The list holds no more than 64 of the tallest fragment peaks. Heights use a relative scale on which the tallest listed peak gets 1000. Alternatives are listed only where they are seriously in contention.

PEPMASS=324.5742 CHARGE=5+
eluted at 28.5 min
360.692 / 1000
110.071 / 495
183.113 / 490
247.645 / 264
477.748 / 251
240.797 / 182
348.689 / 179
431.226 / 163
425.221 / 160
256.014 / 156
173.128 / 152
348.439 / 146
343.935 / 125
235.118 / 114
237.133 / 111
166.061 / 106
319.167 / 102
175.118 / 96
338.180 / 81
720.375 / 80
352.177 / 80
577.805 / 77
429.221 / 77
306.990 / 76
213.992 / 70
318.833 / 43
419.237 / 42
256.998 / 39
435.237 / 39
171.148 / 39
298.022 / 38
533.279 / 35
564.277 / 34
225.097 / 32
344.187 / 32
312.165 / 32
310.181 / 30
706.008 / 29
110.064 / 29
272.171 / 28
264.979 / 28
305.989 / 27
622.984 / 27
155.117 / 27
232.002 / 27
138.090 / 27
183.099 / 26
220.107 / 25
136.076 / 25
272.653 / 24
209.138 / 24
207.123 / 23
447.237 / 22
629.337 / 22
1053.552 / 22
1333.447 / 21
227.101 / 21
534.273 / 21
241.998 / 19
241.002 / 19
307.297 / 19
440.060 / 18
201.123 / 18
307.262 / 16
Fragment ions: y1 = 175.118; y3^2+ = 247.645; y4^2+ = 312.165; y5 = 720.375; y5^2+ = 360.692; y5^3+ = 240.797; y6^2+ = 429.221; y7^2+ = 477.748; y7^3+ = 318.833; y9^2+ = 577.805; y10^3+ = 431.226; y5-NH3^2+ = 352.177; b4-H2O = 447.237; a2 = 201.123; int PH-CO = 207.123; int VH-CO = 209.138; int HS = 225.097; int PE = 227.101; int PH = 235.118; int VH = 237.133; int HSI = 338.180; int HSIP = 435.237; imm H = 110.071; imm Y = 136.076
Proposed peptide: EVVHSIPHPEYRR
Chance of being right: 99%
Not ruled out: n/a
Chemical formula: C72H111N23O20; Theoretical neutral mass: 1617.8376 Da; Mass error: -1.8 ppm; Intensity explained: 57%; Backbone bonds with an ion: 8 of 12; Protein's organism: Homo sapiens

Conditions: The material is from Homo sapiens. Proteolysis: trypsin. Which fragmentation method? HCD.